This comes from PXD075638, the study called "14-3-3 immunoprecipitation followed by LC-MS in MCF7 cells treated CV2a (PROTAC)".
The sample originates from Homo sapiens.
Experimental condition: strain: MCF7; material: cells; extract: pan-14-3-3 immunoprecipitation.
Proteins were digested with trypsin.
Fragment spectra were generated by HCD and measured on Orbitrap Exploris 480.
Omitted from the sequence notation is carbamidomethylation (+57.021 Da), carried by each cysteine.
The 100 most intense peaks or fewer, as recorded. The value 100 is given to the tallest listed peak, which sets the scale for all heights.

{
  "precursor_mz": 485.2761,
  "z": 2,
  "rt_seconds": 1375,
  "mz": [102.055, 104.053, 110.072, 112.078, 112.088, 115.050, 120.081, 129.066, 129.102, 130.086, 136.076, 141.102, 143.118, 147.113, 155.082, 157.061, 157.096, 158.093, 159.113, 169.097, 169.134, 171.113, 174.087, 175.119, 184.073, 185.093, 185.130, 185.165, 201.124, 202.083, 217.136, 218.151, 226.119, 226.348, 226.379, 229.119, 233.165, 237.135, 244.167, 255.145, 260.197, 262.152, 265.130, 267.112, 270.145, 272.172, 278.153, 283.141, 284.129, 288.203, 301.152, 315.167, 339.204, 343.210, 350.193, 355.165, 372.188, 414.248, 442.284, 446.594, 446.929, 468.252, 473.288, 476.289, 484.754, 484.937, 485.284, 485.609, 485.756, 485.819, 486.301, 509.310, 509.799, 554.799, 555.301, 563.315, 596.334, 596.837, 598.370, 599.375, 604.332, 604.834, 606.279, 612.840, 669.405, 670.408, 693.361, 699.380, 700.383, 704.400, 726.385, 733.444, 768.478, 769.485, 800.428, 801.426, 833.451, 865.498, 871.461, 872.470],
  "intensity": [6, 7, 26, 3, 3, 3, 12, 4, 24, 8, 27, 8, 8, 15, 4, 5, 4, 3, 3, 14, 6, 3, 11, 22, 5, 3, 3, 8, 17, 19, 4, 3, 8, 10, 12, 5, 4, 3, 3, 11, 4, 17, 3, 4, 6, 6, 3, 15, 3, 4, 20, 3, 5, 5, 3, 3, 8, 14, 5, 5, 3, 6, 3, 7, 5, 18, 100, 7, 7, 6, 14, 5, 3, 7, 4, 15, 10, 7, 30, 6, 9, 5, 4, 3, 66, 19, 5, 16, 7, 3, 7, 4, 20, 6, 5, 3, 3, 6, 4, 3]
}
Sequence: NSVALAAAPR
Match confidence: near certain, 99%
Competing matches: none close
Molecular formula: C41H72N14O13; Share of listed intensity explained: 32%; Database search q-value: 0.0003; Observed mass: 968.538 Da
Explained peaks: imm(R-17) = 112.088, y1-17 = 158.093, a2 = 174.087, y1 = 175.119, b2-18 = 184.073, b2 = 202.083, y2-17 = 255.145, y2 = 272.172, b3-18 = 283.141, b3-17 = 284.129, b3 = 301.152, y3 = 343.210, b4-17 = 355.165, b4 = 372.188, y4 = 414.248, b5-17 = 468.252, y6 = 598.370, y6 isotope = 599.375, y7 = 669.405, y7 isotope = 670.408, y8 = 768.478, y8 isotope = 769.485